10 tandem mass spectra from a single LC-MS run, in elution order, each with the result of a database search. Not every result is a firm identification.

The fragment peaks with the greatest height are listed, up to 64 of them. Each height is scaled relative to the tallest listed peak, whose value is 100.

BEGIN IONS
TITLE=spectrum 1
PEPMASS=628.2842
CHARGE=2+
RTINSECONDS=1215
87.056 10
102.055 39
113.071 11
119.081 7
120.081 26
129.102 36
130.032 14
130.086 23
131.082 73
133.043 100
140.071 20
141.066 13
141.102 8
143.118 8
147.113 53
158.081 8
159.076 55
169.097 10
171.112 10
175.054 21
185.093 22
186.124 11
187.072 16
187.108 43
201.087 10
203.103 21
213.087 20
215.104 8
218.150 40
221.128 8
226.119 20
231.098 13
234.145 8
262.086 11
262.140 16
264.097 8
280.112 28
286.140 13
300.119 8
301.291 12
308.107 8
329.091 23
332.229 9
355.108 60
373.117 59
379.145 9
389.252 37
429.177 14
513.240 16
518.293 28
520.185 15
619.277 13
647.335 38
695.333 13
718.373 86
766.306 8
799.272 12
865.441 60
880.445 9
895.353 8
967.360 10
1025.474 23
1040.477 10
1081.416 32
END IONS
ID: ETC[+57.0215]FAEEGK[+57.0215]K
ID confidence: fair, 75%
Other possibilities: none
Peaks accounted for: 102.06: a1 | 120.08: imm F | 129.10: y1-H2O | 130.09: y1-NH3 | 133.04: imm C(cam) | 147.11: y1 | 203.10: a2 | 213.09: b2-H2O | 231.10: b2 | 332.23: y2 | 373.12: b3-H2O | 379.15: internal C[+57.0215]FA | 389.25: y3 | 513.24: y8²⁺ | 518.29: y4 | 520.19: b4-H2O | 619.28: precursor-H2O²⁺ | 647.34: y5 | 718.37: y6 | 865.44: y7 | 1025.47: y8

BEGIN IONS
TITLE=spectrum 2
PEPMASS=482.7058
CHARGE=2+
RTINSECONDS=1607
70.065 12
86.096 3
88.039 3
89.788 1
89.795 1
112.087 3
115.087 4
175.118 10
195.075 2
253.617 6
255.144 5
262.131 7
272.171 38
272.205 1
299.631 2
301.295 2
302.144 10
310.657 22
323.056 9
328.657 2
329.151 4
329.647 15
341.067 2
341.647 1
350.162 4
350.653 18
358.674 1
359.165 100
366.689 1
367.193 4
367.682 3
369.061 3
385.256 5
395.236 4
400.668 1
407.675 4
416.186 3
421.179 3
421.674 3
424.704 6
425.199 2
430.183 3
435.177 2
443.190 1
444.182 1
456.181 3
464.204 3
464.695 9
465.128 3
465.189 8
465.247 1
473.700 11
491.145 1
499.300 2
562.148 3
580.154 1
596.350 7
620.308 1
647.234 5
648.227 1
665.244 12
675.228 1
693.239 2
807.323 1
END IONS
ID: unassigned

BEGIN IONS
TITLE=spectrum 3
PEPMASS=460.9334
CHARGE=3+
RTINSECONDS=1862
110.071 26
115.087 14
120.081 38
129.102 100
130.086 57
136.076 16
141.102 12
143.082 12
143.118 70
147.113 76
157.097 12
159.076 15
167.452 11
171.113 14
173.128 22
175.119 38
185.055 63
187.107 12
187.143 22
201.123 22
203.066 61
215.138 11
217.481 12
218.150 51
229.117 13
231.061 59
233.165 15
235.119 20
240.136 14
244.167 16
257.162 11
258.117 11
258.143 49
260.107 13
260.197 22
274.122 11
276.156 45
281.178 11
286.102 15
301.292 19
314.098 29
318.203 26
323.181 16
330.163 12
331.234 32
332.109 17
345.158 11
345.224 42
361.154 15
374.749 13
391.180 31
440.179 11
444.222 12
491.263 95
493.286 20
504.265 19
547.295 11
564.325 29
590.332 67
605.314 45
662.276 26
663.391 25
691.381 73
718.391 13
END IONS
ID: AVHK[+57.0215]AVLTIDEK
ID confidence: tentative, 50%
Other possibilities: AVH[+57.0215]KAVLTIDEK (speculative, 25%)
The peaks do not settle the modification site.
Peaks accounted for for the first candidate: 110.07: imm H | 129.10: y1-H2O | 130.09: y1-NH3 | 143.12: a2 | 147.11: y1 | 171.11: b2 | 258.14: y2-H2O | 276.16: y2 | 330.16: internal TID | 391.18: y3 | 493.29: b4 | 504.27: y4 | 547.30: b5-NH3 | 564.33: b5 | 605.31: y5 | 663.39: b6 | 718.39: y6

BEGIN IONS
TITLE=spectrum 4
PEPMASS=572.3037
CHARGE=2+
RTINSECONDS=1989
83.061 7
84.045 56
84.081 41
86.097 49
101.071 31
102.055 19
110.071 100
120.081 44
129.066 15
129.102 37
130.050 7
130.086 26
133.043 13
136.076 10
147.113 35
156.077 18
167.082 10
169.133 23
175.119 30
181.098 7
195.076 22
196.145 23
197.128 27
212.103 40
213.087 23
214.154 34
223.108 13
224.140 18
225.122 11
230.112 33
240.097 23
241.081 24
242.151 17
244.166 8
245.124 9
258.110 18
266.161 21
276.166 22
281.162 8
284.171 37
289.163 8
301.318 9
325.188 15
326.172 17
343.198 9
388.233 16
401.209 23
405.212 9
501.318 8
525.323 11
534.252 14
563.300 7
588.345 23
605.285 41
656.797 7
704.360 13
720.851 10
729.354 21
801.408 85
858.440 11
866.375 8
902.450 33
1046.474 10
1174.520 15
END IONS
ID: QLTPVAEETR
ID confidence: firm, 99%
Other possibilities: none
Molecular formula: C48H82N14O18 | Monoisotopic mass: 1142.5932 Da | Precursor mass error: -0.3 ppm | Bond coverage: 8 of 9
Peaks accounted for: 84.05: imm E-H2O | 86.10: imm L/I | 101.07: a1 | 102.06: imm E | 175.12: y1 | 214.15: a2 | 224.14: b2-H2O | 225.12: b2-NH3 | 242.15: b2 | 276.17: y2 | 325.19: b3-H2O | 326.17: b3-NH3 | 343.20: b3 | 401.21: y7²⁺ | 405.21: y3 | 534.25: y4 | 563.30: precursor-H2O²⁺ | 605.29: y5 | 704.36: y6 | 801.41: y7 | 902.45: y8

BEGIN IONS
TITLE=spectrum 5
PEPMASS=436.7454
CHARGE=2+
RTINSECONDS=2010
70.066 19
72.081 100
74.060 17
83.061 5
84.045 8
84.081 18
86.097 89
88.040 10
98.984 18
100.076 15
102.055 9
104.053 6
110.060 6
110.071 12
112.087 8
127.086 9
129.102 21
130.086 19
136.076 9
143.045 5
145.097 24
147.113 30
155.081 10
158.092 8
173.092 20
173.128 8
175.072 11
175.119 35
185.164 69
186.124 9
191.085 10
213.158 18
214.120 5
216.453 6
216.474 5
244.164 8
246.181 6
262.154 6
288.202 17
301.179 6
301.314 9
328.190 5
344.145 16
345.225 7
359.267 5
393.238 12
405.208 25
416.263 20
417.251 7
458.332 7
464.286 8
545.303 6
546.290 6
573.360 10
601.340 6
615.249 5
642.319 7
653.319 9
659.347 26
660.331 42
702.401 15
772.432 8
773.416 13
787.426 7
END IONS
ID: VLN[+0.9840]QELR
ID confidence: fair, 80%
Other possibilities: VLNQ[+0.9840]ELR (speculative, 20%)
The peaks do not settle the modification site.
Peaks accounted for for the first candidate: 72.08: imm V | 84.05: imm E-H2O | 86.10: imm L/I | 102.06: imm E | 112.09: imm R-NH3 | 158.09: y1-NH3 | 175.12: y1 | 185.16: a2 | 213.16: b2 | 288.20: y2 | 328.19: b3 | 417.25: y3 | 545.30: y4 | 642.32: y5-H2O | 660.33: y5 | 773.42: y6

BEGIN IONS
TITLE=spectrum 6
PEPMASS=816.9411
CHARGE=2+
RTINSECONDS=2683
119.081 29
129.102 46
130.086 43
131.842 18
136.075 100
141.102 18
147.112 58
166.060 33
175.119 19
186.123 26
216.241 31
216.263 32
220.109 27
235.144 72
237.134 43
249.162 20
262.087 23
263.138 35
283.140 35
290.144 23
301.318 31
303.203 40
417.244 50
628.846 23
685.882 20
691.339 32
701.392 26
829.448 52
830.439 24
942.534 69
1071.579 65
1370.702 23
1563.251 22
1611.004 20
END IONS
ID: YVNK[+57.0215]EIQNAVNGVK
ID confidence: fair, 75%
Other possibilities: none
Peaks accounted for: 129.10: y1-H2O | 130.09: y1-NH3 | 136.08: imm Y | 147.11: y1 | 235.14: a2 | 263.14: b2 | 303.20: y3 | 417.24: y4 | 628.85: y11²⁺ | 691.34: b5 | 701.39: y7 | 829.45: y8 | 942.53: y9 | 1071.58: y10

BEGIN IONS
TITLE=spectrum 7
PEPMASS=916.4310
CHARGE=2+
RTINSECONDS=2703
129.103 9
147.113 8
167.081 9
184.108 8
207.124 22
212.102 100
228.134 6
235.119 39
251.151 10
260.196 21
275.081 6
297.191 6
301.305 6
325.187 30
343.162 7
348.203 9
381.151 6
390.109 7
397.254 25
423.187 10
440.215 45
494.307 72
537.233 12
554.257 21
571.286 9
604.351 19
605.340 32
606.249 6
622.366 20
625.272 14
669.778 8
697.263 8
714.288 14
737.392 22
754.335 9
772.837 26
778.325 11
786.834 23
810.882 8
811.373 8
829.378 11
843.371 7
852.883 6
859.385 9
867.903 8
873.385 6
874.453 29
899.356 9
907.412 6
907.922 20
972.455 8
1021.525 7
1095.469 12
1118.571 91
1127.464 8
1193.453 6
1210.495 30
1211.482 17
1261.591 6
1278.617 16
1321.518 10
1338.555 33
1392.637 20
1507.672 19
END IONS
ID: PNLDNC[+57.0215]PFHDQPHLK
ID confidence: firm, 99%
Other possibilities: none
Molecular formula: C80H118N24O24S | Monoisotopic mass: 1830.8472 Da | Precursor mass error: +0.2 ppm | Bond coverage: 14 of 14
Peaks accounted for: 129.10: y1-H2O | 147.11: y1 | 184.11: a2 | 207.12: internal PH-CO | 212.10: b2 | 228.13: internal NL | 235.12: internal PH | 251.15: internal HL | 260.20: y2 | 275.08: internal NC[+57.0215] | 297.19: a3 | 325.19: b3 | 343.16: internal NLD | 348.20: internal PHL | 381.15: internal HDQ | 390.11: internal DNC[+57.0215] | 397.25: y3 | 423.19: b4-NH3 | 440.22: b4 | 494.31: y4 | 537.23: b5-NH3 | 554.26: b5 | 605.34: y5-NH3 | 622.37: y5 | 625.27: internal PFHDQ | 669.78: b11²⁺ | 697.26: b6-NH3 | 714.29: b6 | 737.39: y6 | 754.34: y12²⁺ | 778.33: b13-NH3²⁺ | 786.83: b13²⁺ | 810.88: y13²⁺ | 843.37: b14²⁺ | 859.39: y14-NH3²⁺ | 867.90: y14²⁺ | 874.45: y7 | 907.92: precursor-NH3²⁺ | 1021.53: y8 | 1095.47: b9 | 1118.57: y9 | 1210.50: b10 | 1321.52: b11-NH3 | 1338.56: b11 | 1392.64: y11 | 1507.67: y12

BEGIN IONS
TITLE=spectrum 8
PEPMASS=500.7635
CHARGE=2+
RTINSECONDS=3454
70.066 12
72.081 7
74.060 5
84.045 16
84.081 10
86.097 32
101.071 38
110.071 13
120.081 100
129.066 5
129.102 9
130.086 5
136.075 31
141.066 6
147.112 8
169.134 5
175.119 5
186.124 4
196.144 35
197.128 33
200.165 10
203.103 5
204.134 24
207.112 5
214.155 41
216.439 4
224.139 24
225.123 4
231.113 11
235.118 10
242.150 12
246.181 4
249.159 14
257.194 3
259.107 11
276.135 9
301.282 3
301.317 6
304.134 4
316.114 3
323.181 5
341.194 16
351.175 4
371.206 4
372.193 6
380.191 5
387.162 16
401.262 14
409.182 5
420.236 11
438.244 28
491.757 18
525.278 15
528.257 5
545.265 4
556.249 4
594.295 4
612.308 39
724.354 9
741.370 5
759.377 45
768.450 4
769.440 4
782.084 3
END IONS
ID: QLFSSPHGK
ID confidence: firm, 99%
Other possibilities: none
Molecular formula: C45H69N13O13 | Monoisotopic mass: 999.5138 Da | Precursor mass error: -1.3 ppm | Bond coverage: 7 of 8
Peaks accounted for: 70.07: imm P | 84.05: imm Q-NH3 | 84.08: imm K-NH3 | 86.10: imm L/I | 101.07: a1 | 110.07: imm H | 120.08: imm F | 129.10: y1-H2O | 130.09: y1-NH3 | 147.11: y1 | 186.12: y2-H2O | 204.13: y2 | 214.16: a2 | 224.14: b2-H2O | 225.12: b2-NH3 | 235.12: internal PH | 242.15: b2 | 323.18: y3-H2O | 341.19: y3 | 371.21: b3-H2O | 372.19: b3-NH3 | 380.19: y7²⁺ | 409.18: internal SSPH | 420.24: y4-H2O | 438.24: y4 | 491.76: precursor-H2O²⁺ | 525.28: y5 | 545.27: b5-H2O | 594.30: y6-H2O | 612.31: y6 | 741.37: y7-H2O | 759.38: y7

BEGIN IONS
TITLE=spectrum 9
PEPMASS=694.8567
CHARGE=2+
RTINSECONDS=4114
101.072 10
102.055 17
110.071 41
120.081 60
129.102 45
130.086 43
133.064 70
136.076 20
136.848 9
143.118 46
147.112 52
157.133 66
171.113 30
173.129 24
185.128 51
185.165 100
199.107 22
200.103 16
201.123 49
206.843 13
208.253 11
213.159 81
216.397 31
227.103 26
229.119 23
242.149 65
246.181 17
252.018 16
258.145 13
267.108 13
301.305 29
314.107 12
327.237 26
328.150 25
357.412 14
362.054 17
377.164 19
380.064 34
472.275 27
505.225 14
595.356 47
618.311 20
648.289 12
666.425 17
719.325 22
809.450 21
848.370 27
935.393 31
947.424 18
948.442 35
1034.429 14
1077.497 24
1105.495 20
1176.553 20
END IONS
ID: LVVEW[+15.9949]QLQDDK
ID confidence: fair, 75%
Other possibilities: none
Peaks accounted for: 101.07: imm Q | 102.06: imm E | 129.10: y1-H2O | 130.09: y1-NH3 | 147.11: y1 | 185.17: a2 | 213.16: b2 | 377.16: y3 | 505.23: y4 | 618.31: y5 | 948.44: y7 | 1077.50: y8 | 1176.55: y9

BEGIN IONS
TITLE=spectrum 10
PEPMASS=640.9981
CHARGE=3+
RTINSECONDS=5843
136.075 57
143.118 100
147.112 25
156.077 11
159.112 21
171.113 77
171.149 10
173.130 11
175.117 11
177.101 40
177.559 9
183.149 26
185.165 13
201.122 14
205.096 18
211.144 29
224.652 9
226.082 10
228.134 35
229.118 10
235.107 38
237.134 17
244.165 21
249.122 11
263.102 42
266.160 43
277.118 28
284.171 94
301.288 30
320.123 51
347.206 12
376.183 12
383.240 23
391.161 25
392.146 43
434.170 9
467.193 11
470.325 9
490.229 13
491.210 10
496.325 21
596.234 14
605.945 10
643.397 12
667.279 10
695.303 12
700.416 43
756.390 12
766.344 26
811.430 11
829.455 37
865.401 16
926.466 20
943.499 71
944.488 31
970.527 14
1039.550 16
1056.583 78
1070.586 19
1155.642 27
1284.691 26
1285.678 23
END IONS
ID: VAGFDFEVLNEGFLVHK
ID confidence: firm, 99%
Other possibilities: none
Molecular formula: C91H133N21O25 | Monoisotopic mass: 1919.9781 Da | Precursor mass error: -3.0 ppm | Bond coverage: 14 of 16
Peaks accounted for: 143.12: a2 | 147.11: y1 | 171.11: b2 | 177.10: internal GF-CO | 201.12: internal EV-CO | 205.10: internal GF | 228.13: b3 | 229.12: internal EV | 235.11: internal FD-CO | 237.13: internal VH | 249.12: internal FE-CO | 263.10: internal FD | 266.16: y2-H2O | 277.12: internal FE | 284.17: y2 | 320.12: internal GFD | 383.24: y3 | 391.16: internal AGFD | 392.15: internal DFE | 467.19: internal GFDF | 490.23: b5 | 491.21: internal DFEV | 496.33: y4 | 643.40: y5 | 700.42: y6 | 766.34: b7 | 829.46: y7 | 865.40: b8 | 926.47: y8-NH3 | 943.50: y8 | 1039.55: y9-NH3 | 1056.58: y9 | 1155.64: y10 | 1284.69: y11

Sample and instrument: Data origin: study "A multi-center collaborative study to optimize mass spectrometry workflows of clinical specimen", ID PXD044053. organism=Homo sapiens. Protease used: trypsin. Ion dissociation was performed by HCD.